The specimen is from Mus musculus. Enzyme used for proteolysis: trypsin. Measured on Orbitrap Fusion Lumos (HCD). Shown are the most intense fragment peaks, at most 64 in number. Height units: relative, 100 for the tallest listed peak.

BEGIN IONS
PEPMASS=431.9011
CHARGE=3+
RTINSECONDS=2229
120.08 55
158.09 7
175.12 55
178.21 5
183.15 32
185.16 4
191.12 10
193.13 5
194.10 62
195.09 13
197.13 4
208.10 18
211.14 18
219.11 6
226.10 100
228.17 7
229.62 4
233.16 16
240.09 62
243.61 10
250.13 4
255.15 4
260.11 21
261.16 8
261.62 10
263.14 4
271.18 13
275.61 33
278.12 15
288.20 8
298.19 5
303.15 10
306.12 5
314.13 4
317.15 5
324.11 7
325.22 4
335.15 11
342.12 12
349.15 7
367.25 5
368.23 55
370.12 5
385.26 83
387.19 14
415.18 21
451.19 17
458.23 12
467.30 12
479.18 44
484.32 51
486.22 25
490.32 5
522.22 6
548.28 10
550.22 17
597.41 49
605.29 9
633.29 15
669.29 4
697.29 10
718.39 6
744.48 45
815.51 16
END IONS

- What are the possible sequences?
  HGM[Oxidation]HAFIVPIR
Assignment confidence: 99%
Other contenders: n/a

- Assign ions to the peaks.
  385.26 y3
240.09 b4(2+)
175.12 y1
120.08 immonium F
368.23 y3-NH3
484.32 y4
597.41 y5
744.48 y6
479.18 b4
275.61 b5(2+)
183.15 int PI-CO
486.22 b5-CH4SO
415.18 b4-CH4SO
211.14 int PI
451.19 a4
550.22 b5
815.51 y7
233.16 int FI-CO
278.12 b3-CH4SO
633.29 b6-CH4SO
271.18 y2-NH3
195.09 b2
342.12 b3
467.30 y4-NH3
697.29 b6
191.12 int AF-CO
288.20 y2
261.16 int FI
349.15 b6(2+)
158.09 y1-NH3
324.11 b3-H2O
219.11 int AF
522.22 a5
367.25 y3-H2O
193.13 y3(2+)
669.29 a6
197.13 int VP
314.13 a3

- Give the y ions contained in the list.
  y1, y2, y3, y4, y5, y6 and y7.

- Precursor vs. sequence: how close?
  Theoretical m/z 431.9010; mass error +0.2 ppm.

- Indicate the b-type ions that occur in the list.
  b2, b3, b4, b5 and b6.